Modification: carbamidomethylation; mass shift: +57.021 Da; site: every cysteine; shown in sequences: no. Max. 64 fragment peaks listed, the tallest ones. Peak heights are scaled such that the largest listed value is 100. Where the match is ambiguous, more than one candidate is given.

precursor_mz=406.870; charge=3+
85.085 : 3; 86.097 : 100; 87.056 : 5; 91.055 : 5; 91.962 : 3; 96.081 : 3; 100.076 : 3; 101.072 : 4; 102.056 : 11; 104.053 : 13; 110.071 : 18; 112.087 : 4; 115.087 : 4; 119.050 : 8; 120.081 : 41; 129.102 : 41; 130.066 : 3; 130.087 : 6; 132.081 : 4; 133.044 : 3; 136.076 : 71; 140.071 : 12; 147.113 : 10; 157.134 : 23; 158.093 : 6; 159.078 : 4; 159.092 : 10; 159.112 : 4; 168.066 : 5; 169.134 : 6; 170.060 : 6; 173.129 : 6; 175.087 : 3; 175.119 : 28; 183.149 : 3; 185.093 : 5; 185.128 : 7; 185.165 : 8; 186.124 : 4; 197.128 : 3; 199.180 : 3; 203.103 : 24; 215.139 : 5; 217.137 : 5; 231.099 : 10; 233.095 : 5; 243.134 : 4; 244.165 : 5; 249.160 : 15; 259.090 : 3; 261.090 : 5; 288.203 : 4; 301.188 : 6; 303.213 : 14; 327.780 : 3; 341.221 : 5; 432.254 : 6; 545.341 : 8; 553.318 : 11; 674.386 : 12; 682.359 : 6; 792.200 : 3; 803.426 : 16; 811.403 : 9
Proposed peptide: YLMEEGAHIR (confidence 0.90)
Chemical formula: C53H83N15O16S | Calculated monoisotopic mass: 1217.5863 Da | Cleavages seen: 5 of 9 | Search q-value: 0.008 | Source protein: UDP-glucose 6-dehydrogenase (RRG08_039625, A0AAE0YA99) | Location: 355-364 | Species: Elysia crispata | Residues the ladder does not order: Y1-M3, G6-H8
What each peak is: imm(L/I) = 86.097 | imm(E) = 102.056 | imm(M) = 104.053 | imm(H) = 110.071 | imm(R-NH3) = 112.087 | imm(Y) = 136.076 | y1-NH3 = 158.093 | y1 = 175.119 | int EE-CO = 231.099 | int ME-CO = 233.095 | a2 = 249.160 | int EE = 259.090 | int ME = 261.090 | y2 = 288.203 | y5 = 553.318 | y6 = 682.359 | y7 = 811.403

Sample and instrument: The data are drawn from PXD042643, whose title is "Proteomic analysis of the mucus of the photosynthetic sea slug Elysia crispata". The sample under study is from Elysia crispata. Conditions of this sample: material: mucus; time: adult. Protease: trypsin. Fragment spectra were generated by HCD and measured on Q Exactive.